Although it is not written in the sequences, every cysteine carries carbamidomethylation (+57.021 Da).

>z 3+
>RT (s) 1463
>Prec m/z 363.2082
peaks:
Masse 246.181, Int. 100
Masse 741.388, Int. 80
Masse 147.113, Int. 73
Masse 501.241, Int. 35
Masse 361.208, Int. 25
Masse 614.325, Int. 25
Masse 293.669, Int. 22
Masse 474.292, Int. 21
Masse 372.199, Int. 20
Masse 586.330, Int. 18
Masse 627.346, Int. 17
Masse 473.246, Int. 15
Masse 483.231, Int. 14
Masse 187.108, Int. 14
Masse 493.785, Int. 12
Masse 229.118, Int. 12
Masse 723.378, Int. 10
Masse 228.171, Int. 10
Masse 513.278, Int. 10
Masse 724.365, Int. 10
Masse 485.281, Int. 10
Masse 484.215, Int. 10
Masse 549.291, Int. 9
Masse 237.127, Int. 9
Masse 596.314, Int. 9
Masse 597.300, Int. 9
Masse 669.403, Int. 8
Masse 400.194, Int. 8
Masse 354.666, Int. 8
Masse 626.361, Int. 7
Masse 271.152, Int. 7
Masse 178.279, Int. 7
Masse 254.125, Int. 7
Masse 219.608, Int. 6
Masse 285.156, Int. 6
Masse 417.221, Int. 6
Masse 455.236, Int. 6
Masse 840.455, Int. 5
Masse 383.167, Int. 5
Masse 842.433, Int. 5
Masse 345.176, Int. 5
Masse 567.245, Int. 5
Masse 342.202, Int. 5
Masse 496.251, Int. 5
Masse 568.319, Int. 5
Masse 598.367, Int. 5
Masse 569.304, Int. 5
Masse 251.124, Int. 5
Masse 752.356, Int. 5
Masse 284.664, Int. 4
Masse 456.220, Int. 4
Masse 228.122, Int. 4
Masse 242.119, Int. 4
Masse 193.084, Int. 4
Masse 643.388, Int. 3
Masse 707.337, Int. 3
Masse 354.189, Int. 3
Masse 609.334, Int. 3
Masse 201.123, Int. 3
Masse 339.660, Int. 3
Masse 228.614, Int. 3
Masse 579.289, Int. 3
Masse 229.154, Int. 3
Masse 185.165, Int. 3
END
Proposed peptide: TNRELLDVK
Certainty: 99%
Competing matches: none close
Mods: none; Elemental formula: C46H82N14O16; Error: -0.5 ppm; Bond coverage: 7 of 8; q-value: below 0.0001; Protein's organism: Homo sapiens; Observed mass: 1086.603 Da; Order not shown by the fragments: N2-R3
Peak annotations: y1 147.11; y2 246.18; y3 361.21; y4 474.29; y8^2 493.79; b3 372.20; b4 501.24; b4^2 251.12; b5 614.33; b7 842.43; y2-H2O 228.17; y2-NH3 229.15; b3-H2O 354.19; b4-H2O 483.23; b4-NH3 484.22; b4-H2O^2 242.12; b5-H2O 596.31; b5-NH3 597.30; a4 473.25; a5 586.33; int(LD-CO) 201.12; int(LD) 229.12; int(NR) 271.15; int(LLD) 342.20; int(NRE) 400.19; int(NREL) 513.28

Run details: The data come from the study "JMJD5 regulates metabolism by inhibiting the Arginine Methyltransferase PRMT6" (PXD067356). Organisms in this study: Homo sapiens and Mus musculus. Conditions of this sample: genotype: JMJD5 catalytically dead mutant. Enzyme used for proteolysis: trypsin. The instrument in this experiment was Orbitrap Fusion Lumos; ions were fragmented by HCD.